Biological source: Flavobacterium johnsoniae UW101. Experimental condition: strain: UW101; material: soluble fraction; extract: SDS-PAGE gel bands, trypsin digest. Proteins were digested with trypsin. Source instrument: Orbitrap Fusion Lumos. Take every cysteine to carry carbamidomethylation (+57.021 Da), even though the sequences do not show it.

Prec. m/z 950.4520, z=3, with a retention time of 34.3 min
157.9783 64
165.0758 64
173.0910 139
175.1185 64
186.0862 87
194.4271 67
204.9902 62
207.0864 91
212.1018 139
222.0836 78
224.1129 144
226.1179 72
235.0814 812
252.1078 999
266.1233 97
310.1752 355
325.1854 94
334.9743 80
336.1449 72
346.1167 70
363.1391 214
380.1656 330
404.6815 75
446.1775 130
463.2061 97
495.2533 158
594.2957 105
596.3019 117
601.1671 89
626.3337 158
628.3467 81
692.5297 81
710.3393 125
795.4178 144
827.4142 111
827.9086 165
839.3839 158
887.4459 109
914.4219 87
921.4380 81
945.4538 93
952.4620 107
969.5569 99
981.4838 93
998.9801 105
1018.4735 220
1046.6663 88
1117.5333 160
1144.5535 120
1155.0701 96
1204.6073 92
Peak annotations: y2 +YK 310.18 | y4 +GQ 495.25 | y5 +T 596.30 | y6 +N 710.34 | y7 +E 839.38 | y14++ 827.41 | y17++ +VED 998.98 | b2 +NH 252.11 | b3 +Q 380.17 | b5 +TI 594.30 | b8 +CVV 952.46 | y14-CH4SO++ 795.42 | b2-NH3 235.08 | b3-NH3 363.14 | b4-H2O 463.21 | a2 224.11 | internal GQ 186.09 | internal HQ 266.12 | y14++ iso1 827.91
ID: NHQTICVVEDIRDVM[+15.9949]AIENTGQYK
Chance of being right: 90%
PTMs: oxidation on M15; Precursor error: -5.0 ppm; Share of listed intensity explained: 59%; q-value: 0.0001; Observed mass: 2848.334 Da; Residues the ladder does not order: N1-H2, T4-I5, C6-V7, E9-D10, I11-I17, G21-Q22, Y23-K24